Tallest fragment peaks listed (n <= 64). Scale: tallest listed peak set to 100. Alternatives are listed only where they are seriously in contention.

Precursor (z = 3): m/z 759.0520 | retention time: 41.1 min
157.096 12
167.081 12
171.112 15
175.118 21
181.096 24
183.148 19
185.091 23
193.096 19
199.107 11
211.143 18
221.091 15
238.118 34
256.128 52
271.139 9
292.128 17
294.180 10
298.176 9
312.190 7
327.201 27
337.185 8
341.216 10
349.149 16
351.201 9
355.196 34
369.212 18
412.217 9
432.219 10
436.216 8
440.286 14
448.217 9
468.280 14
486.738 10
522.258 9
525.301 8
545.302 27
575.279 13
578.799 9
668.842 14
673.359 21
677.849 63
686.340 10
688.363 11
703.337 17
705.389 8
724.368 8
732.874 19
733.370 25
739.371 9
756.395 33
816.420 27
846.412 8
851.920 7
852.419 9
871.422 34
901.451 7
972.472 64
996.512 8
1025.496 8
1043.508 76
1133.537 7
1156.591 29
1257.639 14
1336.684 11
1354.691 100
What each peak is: -
First choice: no reliable match
Neutral mass: 2274.134 Da

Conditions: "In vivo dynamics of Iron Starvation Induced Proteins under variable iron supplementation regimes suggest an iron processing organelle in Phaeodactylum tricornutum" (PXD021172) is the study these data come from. The material is from Phaeodactylum tricornutum. Experimental condition: material: cells. Digestion enzyme: trypsin. Acquisition instrument: Q Exactive Plus.